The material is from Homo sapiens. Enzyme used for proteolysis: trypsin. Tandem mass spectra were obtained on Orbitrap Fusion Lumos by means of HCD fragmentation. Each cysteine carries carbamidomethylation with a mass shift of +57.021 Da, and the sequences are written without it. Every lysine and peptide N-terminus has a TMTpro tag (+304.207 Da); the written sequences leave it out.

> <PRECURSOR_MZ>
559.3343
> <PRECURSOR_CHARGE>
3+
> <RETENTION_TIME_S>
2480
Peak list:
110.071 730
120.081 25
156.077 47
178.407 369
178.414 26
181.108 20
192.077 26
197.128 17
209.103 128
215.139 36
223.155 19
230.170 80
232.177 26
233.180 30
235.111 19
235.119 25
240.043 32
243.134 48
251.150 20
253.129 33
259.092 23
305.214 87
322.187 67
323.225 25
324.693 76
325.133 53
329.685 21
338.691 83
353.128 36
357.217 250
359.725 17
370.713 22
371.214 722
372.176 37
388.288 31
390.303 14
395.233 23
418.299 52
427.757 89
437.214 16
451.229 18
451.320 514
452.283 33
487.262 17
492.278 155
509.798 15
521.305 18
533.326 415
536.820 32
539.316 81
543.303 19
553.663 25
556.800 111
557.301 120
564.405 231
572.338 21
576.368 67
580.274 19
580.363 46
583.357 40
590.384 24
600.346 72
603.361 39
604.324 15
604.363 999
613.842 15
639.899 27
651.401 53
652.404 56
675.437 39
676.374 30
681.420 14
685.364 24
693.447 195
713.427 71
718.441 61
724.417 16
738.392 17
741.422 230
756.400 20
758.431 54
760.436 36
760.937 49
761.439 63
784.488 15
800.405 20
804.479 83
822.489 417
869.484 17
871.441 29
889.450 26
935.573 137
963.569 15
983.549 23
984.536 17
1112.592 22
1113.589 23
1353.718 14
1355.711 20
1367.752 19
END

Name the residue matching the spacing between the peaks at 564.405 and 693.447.
Measured gap 129.042 versus residue mass 129.043: a match to glutamate (E).

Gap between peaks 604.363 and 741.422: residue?
The residue mass of histidine (H) is 137.059, which matches the gap of 137.059.

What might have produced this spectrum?
LDAHIEELK, 0.99

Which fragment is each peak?
110.071,imm(H)
181.108,int AH-28
209.103,int AH
215.139,int IE-28
223.155,int HI-28
243.134,int IE
251.150,int HI
259.092,int EE
305.214,tag ion
322.187,int AHI
371.214,b4^2
372.176,int IEE
390.303,a1
418.299,b1
427.757,b5^2
437.214,int DAHI
451.229,int AHIE
451.320,y1
492.278,b6^2
533.326,b2
536.820,y6^2
553.663,precursor-17^3
556.800,b7^2
557.301,b7^2 iso1
564.405,y2
572.338,y7^2
576.368,a3
604.363,b3
675.437,y3-18
693.447,y3
713.427,a4
741.422,b4
804.479,y4-18
822.489,y4
935.573,y5
983.549,b6
1112.592,b7
1113.589,b7 iso1

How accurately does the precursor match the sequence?
Referenced to the computed m/z of 559.3340, the error is +0.5 ppm.

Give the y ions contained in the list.
y1, y2, y3, y4, y5, y6 and y7.